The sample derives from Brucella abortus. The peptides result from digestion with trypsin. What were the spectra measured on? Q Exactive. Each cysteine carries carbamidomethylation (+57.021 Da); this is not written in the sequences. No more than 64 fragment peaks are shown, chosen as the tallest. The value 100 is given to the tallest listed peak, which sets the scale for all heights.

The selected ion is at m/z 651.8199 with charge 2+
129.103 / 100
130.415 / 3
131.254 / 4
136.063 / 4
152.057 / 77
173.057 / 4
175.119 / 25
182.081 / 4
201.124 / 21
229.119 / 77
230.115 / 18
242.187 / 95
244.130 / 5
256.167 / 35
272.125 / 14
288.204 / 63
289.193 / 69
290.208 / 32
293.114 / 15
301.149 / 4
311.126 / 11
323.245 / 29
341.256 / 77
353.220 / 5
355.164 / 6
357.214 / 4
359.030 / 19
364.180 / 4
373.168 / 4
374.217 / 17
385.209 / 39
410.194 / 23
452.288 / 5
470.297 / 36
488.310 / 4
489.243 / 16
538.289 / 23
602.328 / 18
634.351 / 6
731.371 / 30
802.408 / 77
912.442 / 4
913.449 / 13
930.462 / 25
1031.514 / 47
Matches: {"DGVTQAELDQAR": "confident, 99%"}
Formula: C52H87N17O22; Cleavages seen: 9 of 11; Source protein: Hypothetical protease (BruAb2_0203, Q579N7); Position in protein: 374-385; Observed mass: 1301.625 Da
Labelled peaks: {"175.119": "y1+ +R", "374.217": "y3+ +QA", "489.243": "y4+ +D", "602.328": "y5+ +L", "731.371": "y6+ +E", "802.408": "y7+ +A", "930.462": "y8+ +Q", "1031.514": "y9+ +T", "173.057": "b2+ +DG", "272.125": "b3+ +V", "913.449": "y8-NH3+", "355.164": "b4-H2O+", "244.130": "a3+", "301.149": "TQA internal"}